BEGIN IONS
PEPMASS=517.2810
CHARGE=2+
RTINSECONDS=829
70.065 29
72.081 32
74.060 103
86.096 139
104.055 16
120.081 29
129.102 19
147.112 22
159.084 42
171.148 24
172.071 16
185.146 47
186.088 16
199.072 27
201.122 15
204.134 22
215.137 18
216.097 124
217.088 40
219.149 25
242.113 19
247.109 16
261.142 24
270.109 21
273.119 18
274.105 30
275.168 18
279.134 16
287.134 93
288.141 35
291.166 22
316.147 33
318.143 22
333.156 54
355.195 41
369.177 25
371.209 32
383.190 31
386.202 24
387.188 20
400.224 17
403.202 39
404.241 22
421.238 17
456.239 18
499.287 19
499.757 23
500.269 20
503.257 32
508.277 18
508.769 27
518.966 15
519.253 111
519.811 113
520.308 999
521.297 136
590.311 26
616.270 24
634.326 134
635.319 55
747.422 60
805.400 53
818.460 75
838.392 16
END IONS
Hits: {"TNALTELSGK": "90%"}
Mods: none
Chemical formula: C43H76N12O17
Calculated mass: 1032.5451 Da
Error: +2.2 ppm
Matched intensity: 24%
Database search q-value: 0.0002
Protein match: Chaperone protein DnaK (dnaK, G4T2C5)
Annotated peaks: 147.112 y1+ | 204.134 y2+ | 291.166 y3+ | 747.422 y7+ | 818.460 y8+ | 216.097 b2+ | 287.134 b3+ | 129.102 y1-H2O+ | 199.072 b2-NH3+ | 270.109 b3-NH3+ | 383.190 b4-NH3+ | 74.060 a1+ | 508.277 prec-H2O++ | 508.769 prec-NH3++ | 387.188 int ELSG | 86.096 imm(L/I)

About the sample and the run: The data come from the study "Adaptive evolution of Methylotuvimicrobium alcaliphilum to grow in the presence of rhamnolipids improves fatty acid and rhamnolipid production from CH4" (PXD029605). Origin (species): Methylotuvimicrobium alcaliphilum 20Z. Digestion: trypsin. Spectra were acquired on 6550 iFunnel Q-TOF LC/MS.